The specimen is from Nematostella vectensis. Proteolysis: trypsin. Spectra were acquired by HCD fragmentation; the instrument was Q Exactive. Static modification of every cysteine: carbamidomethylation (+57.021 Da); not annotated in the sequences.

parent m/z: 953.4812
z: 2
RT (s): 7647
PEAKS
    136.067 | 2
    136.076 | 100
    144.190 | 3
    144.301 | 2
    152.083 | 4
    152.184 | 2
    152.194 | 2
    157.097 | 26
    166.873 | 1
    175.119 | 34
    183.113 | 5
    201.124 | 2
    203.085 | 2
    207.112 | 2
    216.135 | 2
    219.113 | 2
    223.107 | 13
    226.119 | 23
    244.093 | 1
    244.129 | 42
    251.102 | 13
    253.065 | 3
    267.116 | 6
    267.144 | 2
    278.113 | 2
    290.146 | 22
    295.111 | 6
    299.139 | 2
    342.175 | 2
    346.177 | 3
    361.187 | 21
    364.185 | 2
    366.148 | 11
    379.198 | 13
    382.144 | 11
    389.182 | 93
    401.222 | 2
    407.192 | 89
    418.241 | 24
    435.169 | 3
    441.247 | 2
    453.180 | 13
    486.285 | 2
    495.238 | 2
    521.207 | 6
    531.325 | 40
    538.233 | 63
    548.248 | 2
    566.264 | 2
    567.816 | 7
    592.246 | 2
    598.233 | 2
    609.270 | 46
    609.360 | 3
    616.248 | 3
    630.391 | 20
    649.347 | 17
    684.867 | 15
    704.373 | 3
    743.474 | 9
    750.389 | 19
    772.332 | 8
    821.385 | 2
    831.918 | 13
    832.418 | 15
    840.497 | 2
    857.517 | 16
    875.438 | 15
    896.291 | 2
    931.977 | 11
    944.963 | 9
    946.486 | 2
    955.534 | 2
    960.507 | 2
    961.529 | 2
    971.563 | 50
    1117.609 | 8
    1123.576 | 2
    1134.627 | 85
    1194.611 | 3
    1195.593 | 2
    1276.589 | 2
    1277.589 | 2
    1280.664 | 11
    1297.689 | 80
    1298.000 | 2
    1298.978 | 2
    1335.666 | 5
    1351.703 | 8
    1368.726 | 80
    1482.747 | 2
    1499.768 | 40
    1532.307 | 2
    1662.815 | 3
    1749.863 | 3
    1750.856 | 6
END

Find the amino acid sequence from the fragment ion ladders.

The precursor at m/z 953.4812 with charge 2+ has a neutral mass of 1904.948 Da.

y ladder, read from the C-terminal end, beginning with water plus a proton (19.018):
y1 175.119: +156.101 = R
y2 290.146: +115.027 = D
y3 418.241: +128.095 = K
y4 531.325: +113.084 = L/I
y5 630.391: +99.066 = V
y6 743.474: +113.083 = L/I
y7 857.517: +114.043 = N
y8 971.563: +114.046 = N
y9 1134.627: +163.064 = Y
y10 1297.689: +163.062 = Y
y11 1368.726: +71.037 = A
y12 1499.768: +131.042 = M
y14 1749.863: +250.095 = a gap that may be S + Y (this step gives no order)
MH+ minus the last y ion: 156.09 = a gap that may be R, or G + V (this step gives no order)

b series | from N-terminus | start H+ (1.007):
b? 157.097: +156.090 = a gap that may be R, or G + V (this step gives no order)
b? 244.129: +87.032 = S
b? 407.192: +163.063 = Y
b? 538.233: +131.041 = M
b? 609.270: +71.037 = A
b? 772.332: +163.062 = Y

Reading, N- to C-terminus: (156.090 Da)SYMAYYNNLVLKDR (unresolved stretches are given as masses). Leu and Ile weigh the same, so both are written L.

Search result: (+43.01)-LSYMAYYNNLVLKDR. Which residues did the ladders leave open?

156.090: (+43.01)-L, 156.090 by calculation
Total: 1904.945 Da calculated, 1904.948 Da from the precursor.

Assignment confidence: fairly confident, 90%
Peaks accounted for: Y immonium 136.076, b1 157.097, y1 175.119, internal MA 203.085, a2 216.135, internal SY-CO 223.107, b2-H2O 226.119, b2 244.129, internal SY 251.102, internal YM-CO 267.116, internal YN 278.113, y2 290.146, internal YM 295.111, internal NNL 342.175, internal YMA 366.148, a3 379.198, internal SYM 382.144, b3-H2O 389.182, b3 407.192, y3 418.241, internal NNLV 441.247, internal SYMA 453.180, y8²⁺ 486.285, y4 531.325, b4 538.233, y9²⁺ 567.816, b5 609.270, y5 630.391, y10²⁺ 649.347, y11²⁺ 684.867, y6 743.474, y12²⁺ 750.389, b6 772.332, y13²⁺ 831.918, y13²⁺+i 832.418, y7-NH3 840.497, y7 857.517, y14²⁺ 875.438, parent-NH3²⁺ 944.963, y8 971.563, y9-NH3 1117.609, y9 1134.627, y10-NH3 1280.664, y10 1297.689, y11-NH3 1351.703, y11 1368.726, y12-NH3 1482.747, y12 1499.768, y14 1749.863, y14+i 1750.856